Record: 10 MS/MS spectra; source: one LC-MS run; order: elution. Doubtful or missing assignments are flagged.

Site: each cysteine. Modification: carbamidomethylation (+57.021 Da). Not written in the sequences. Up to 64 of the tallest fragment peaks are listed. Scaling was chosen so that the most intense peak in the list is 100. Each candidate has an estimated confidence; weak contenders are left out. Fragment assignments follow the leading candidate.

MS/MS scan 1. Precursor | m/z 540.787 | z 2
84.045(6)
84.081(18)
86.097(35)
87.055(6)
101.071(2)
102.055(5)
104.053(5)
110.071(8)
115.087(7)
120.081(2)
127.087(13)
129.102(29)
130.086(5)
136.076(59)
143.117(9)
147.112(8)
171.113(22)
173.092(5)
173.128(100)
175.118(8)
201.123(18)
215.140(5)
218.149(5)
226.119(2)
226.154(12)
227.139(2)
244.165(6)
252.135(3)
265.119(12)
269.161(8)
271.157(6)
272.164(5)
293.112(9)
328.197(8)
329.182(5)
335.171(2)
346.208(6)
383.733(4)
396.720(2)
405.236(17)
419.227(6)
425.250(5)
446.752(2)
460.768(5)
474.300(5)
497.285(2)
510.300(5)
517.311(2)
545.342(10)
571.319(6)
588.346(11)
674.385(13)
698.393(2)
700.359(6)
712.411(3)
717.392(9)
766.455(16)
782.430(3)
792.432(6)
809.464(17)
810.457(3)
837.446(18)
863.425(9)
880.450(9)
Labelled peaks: 84.045: Imm-E-H2O | 84.081: Imm-K-NH3 | 86.097: Imm-L/I | 101.071: Imm-Q | 102.055: Imm-E | 129.102: y1-H2O | 130.086: y1-NH3 | 136.076: Imm-Y | 147.112: y1 | 201.123: y2-NH3 | 218.149: y2 | 226.119: b2-H2O | 328.197: y3-H2O | 329.182: y3-NH3 | 346.208: y3 | 419.227: y7(2+) | 474.300: y4 | 545.342: y5 | 674.385: y6 | 837.446: y7 | 863.425: b7
Sequences that fit:
#1 [+43.0058]-SLYEAKQAK, 45%
#2 SLYEAK[+43.0058]QAK, 40%
These differ only in where the modification sits.

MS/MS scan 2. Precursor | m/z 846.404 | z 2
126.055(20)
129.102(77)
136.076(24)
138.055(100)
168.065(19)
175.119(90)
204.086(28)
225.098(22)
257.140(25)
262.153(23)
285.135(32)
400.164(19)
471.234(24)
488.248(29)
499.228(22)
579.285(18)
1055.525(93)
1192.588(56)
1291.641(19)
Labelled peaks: 175.119: y1 | 257.140: a2 | 262.153: y2 | 285.135: b2 | 400.164: b3 | 471.234: y8(2+) | 488.248: y4 | 499.228: b4 | 1055.525: y10 | 1192.588: y11 | 1291.641: y12
Sequences that fit:
#1 HFDVHGGPENIPESR via the M+1 peak, 99%
PTMs: none
Chemical formula: C73H107N23O24

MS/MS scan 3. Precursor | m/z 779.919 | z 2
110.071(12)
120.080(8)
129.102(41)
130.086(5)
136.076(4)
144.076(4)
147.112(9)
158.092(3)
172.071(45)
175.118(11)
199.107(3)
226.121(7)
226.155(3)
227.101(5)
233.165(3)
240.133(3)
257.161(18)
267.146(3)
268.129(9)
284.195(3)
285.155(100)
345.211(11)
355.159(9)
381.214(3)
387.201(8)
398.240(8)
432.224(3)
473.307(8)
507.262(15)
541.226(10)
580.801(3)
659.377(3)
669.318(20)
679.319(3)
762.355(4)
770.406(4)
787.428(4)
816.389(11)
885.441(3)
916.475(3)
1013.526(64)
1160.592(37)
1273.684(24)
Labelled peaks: 120.080: Imm-F | 129.102: y1-H2O | 130.086: y1-NH3 | 144.076: a2 | 147.112: y1 | 172.071: b2 | 199.107: internal PT | 226.155: internal KP | 227.101: internal PE | 257.161: a3 | 267.146: b3-H2O | 268.129: b3-NH3 | 284.195: internal GII | 285.155: b3 | 345.211: y3 | 355.159: internal PEQ | 381.214: b4-NH3 | 398.240: b4 | 473.307: y4 | 507.262: y9(2+) | 541.226: internal PEQGE | 580.801: y10(2+) | 659.377: y6 | 669.318: internal PEQGEK | 770.406: precursor-H2O(2+) | 787.428: y7 | 916.475: y8 | 1013.526: y9 | 1160.592: y10 | 1273.684: y11
Sequences that fit:
#1 NGIIFPEQGEKPTK via the M+1 peak, 99%
PTMs: none
Chemical formula: C70H112N18O22

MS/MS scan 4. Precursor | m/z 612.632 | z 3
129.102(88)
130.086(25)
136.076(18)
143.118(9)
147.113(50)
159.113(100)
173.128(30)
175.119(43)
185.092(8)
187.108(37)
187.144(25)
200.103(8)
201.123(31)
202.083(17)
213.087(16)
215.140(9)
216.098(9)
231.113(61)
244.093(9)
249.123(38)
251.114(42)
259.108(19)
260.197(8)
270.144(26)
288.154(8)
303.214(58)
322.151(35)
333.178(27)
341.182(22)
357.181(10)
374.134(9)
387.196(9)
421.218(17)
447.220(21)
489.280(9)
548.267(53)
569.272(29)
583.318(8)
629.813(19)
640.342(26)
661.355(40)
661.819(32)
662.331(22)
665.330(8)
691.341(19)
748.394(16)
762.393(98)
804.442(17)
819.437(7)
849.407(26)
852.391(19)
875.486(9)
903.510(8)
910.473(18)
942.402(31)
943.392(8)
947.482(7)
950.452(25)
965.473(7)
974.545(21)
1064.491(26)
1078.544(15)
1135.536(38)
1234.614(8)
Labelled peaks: 129.102: y1-H2O | 130.086: y1-NH3 | 147.113: y1 | 249.123: a2 | 259.108: b2-H2O | 333.178: y3 | 341.182: internal PDK | 374.134: b3-H2O | 447.220: y4 | 548.267: y5 | 661.355: y6 | 665.330: y12-NH3(2+) | 762.393: y7 | 875.486: y8 | 942.402: b8-H2O | 943.392: b8-NH3
Sequences that fit:
#1 EFDPDKNNITLTNGEK via the M+1 peak, 90%
PTMs: none
Chemical formula: C78H123N21O30

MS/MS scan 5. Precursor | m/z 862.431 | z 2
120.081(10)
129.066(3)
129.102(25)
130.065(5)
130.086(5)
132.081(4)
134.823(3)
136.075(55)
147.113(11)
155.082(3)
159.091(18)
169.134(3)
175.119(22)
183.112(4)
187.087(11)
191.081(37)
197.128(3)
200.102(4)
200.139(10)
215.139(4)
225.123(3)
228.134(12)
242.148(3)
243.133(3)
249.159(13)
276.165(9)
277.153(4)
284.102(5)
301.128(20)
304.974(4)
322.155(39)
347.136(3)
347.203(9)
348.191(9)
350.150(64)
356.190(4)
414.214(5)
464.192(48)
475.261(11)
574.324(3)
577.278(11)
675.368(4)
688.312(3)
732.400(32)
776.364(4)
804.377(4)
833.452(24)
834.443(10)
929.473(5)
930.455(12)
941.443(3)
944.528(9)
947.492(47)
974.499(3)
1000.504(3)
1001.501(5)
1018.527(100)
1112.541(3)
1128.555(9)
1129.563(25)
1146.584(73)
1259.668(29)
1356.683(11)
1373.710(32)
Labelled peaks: 136.075: Imm-Y | 159.091: Imm-W | 175.119: y1 | 200.102: internal QA | 200.139: internal NL-CO | 228.134: internal NL | 242.148: internal LQ | 276.165: y2 | 301.128: internal WN | 322.155: a2 | 347.203: y3 | 350.150: b2 | 356.190: internal NLQ | 414.214: internal WNL | 464.192: b3 | 475.261: y4 | 574.324: y5 | 577.278: b4 | 688.312: b5-NH3 | 732.400: y7 | 776.364: b6 | 833.452: y8 | 929.473: y9-H2O | 930.455: y9-NH3 | 947.492: y9 | 1001.501: y10-NH3 | 1018.527: y10 | 1129.563: y11-NH3 | 1146.584: y11 | 1259.668: y12 | 1356.683: y13-NH3 | 1373.710: y13
Sequences that fit:
#1 YWNLQANTGTVQATR via the M+1 peak, 99%
PTMs: none
Chemical formula: C75H115N23O24

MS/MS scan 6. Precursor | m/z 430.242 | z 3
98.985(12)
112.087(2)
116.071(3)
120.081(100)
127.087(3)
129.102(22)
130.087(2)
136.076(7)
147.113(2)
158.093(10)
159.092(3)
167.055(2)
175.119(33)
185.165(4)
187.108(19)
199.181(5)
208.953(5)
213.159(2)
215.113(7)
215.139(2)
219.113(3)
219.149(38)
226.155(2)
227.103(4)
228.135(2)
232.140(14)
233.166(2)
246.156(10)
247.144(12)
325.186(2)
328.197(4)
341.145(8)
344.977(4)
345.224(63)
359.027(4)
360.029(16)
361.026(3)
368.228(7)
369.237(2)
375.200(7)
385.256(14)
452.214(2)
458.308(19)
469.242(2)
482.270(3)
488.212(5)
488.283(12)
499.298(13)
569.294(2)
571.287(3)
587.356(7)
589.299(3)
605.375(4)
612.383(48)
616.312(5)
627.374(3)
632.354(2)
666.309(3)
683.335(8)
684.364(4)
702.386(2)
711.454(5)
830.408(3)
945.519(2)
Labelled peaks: 112.087: Imm-R-NH3 | 120.081: Imm-F | 158.093: y1-NH3 | 175.119: y1 | 187.108: a2 | 215.113: y2-NH3 | 226.155: internal KP | 227.103: internal PE | 232.140: y2 | 325.186: b3-H2O | 328.197: y3-NH3 | 341.145: internal PEN | 345.224: y3 | 375.200: internal NFI | 458.308: y4 | 469.242: internal KPEN | 488.212: internal PENF | 488.283: internal NFII | 569.294: b5 | 605.375: y5 | 666.309: b6-NH3 | 683.335: b6 | 702.386: y6-NH3 | 830.408: b7 | 945.519: y8
Sequences that fit:
#1 DVKPENFIIGR via the M+1 peak, 99%
PTMs: none
Chemical formula: C58H94N16O17

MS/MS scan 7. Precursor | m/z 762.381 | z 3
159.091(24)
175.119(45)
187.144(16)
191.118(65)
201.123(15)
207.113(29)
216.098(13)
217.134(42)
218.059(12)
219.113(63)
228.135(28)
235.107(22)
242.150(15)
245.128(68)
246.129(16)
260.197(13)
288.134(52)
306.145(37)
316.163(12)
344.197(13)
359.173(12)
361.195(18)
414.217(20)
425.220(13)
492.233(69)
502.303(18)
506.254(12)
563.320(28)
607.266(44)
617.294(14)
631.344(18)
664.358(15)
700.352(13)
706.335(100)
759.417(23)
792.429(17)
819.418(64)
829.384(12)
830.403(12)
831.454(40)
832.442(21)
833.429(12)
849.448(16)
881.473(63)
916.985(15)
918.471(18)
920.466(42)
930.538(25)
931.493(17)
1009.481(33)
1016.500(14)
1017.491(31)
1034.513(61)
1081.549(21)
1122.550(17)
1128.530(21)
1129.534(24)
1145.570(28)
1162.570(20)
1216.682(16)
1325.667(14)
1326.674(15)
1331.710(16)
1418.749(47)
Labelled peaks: 159.091: Imm-W | 175.119: y1 | 361.195: y2 | 425.220: b8(2+) | 492.233: y3 | 563.320: b5 | 607.266: y4 | 617.294: b11-NH3(2+) | 664.358: b6 | 706.335: y5 | 792.429: b7 | 819.418: y6 | 849.448: b8 | 920.466: y7 | 1009.481: b9 | 1016.500: y8-H2O | 1017.491: y8-NH3 | 1034.513: y8 | 1122.550: b10 | 1162.570: y9
Sequences that fit:
#1 KSYLATQGCLQNTIVDMWR via the M+1 peak, 99%
PTMs: only the fixed ones
Chemical formula: C99H158N28O30S2

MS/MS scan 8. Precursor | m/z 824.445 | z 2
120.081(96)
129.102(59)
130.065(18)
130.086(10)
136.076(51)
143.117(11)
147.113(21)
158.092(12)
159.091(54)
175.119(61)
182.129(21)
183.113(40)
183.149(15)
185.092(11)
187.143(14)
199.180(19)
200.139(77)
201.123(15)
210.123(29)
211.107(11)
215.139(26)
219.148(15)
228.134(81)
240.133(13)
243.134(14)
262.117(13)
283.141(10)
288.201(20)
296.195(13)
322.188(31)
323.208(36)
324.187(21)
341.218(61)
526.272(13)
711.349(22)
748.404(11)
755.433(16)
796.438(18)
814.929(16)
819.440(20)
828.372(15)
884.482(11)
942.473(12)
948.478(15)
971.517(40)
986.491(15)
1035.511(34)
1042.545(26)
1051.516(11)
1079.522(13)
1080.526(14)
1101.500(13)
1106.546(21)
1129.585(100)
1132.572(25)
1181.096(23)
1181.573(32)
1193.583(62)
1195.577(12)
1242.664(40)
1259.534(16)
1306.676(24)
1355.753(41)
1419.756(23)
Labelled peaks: 158.092: y1-NH3 | 175.119: y1 | 200.139: a2 | 210.123: b2-H2O | 211.107: b2-NH3 | 228.134: b2 | 288.201: y2 | 323.208: b3-H2O | 324.187: b3-NH3 | 341.218: b3 | 748.404: y6 | 814.929: precursor-H2O(2+) | 819.440: y7 | 884.482: y8-CH4SO | 948.478: y8 | 971.517: y9-CH4SO | 1035.511: y9 | 1042.545: y10-CH4SO | 1106.546: y10 | 1129.585: y11-CH4SO | 1193.583: y11 | 1242.664: y12-CH4SO | 1306.676: y12 | 1355.753: y13-CH4SO | 1419.756: y13
Sequences that fit:
#1 QVLISASEAAEM[+15.9949]ILR via the M+1 peak, 99%
PTMs: oxidation on M12
Chemical formula: C70H123N19O24S

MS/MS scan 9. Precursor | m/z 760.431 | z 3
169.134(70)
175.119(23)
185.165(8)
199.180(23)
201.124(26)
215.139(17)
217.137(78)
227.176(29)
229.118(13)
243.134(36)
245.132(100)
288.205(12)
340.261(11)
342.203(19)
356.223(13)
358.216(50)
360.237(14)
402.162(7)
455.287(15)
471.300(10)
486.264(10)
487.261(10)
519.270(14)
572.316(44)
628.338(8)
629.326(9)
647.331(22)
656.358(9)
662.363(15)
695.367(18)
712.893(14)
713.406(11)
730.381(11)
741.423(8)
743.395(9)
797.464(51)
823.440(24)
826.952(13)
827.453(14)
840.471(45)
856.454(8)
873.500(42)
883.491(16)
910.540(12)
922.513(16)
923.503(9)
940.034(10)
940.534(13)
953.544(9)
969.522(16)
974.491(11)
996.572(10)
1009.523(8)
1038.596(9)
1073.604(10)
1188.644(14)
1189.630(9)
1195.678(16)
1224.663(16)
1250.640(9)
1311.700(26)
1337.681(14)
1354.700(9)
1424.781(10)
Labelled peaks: none
Sequences that fit: no reliable match

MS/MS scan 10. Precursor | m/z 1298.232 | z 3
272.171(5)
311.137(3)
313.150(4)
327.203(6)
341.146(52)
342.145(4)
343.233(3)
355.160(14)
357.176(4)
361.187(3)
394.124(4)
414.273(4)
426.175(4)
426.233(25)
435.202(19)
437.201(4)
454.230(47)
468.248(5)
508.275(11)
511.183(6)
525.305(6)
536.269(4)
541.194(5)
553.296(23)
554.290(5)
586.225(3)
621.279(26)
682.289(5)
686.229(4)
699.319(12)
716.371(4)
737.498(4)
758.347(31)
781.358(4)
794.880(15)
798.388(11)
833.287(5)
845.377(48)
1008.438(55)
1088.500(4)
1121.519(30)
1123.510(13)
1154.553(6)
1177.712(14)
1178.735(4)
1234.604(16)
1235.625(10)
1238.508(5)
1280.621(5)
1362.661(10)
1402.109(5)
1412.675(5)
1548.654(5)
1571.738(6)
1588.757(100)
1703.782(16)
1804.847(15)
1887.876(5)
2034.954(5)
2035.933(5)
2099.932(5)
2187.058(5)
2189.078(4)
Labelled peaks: 311.137: internal FY | 327.203: internal NLV | 341.146: internal PEN | 355.160: internal PEQ | 357.176: internal ENL | 394.124: internal YDD | 435.202: y3 | 454.230: internal PENL | 468.248: internal PEQL | 511.183: internal FM[+15.9949]TD | 541.194: internal YDDF | 553.296: internal PENLV | 586.225: b5 | 621.279: y4 | 682.289: b6-NH3 | 699.319: b6 | 758.347: y5 | 781.358: b7-NH3 | 794.880: y12(2+) | 798.388: b7 | 845.377: y6 | 1008.438: y7 | 1121.519: y8 | 1234.604: y9 | 1362.661: y10 | 1571.738: y12-NH3 | 1588.757: y12 | 1703.782: y13 | 1804.847: y14 | 1887.876: y15-CH4SO
Sequences that fit:
#1 NMPENLVYEYDDFYFM[+15.9949]TDPEQLIYSHWCQK via the M+1 peak, 90%
PTMs: oxidation on M16
Chemical formula: C177H243N39O55S3

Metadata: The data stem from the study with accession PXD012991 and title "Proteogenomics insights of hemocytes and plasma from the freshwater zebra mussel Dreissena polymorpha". Taxon: Dreissena polymorpha. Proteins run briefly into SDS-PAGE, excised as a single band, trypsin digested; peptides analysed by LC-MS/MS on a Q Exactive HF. Cleaved with trypsin.